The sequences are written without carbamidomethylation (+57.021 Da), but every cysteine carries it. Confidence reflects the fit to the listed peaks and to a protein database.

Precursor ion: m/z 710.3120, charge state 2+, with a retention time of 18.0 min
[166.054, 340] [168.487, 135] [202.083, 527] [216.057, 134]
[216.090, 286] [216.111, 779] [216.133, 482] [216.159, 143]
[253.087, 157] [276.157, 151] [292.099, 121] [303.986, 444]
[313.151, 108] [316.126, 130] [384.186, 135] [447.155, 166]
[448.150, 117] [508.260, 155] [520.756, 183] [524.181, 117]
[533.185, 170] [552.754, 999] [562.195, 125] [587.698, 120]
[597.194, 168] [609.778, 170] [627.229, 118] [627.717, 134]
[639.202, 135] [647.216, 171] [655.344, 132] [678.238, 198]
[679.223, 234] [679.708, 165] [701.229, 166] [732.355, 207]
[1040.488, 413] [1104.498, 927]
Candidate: NSNPQM(ox)NDNLEK (0.90)
Modified residues: oxidation on M6
Precursor mass error: -0.1 ppm
Backbone bonds with an ion: 4 of 11
Species: Danio rerio
Order not shown by the fragments: N1-S2, P4-M6, N7-L10, E11-K12
Fragment assignments:
552.754,y9^2
1104.498,y9
202.083,b2
732.355,y6
520.756,y9-64^2
609.778,y10^2
276.157,y2
316.126,b3

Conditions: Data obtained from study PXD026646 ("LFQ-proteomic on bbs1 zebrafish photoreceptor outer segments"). Organism: Danio rerio. Protein cleavage by trypsin. Tandem mass spectra were obtained on Q Exactive HF by means of HCD fragmentation.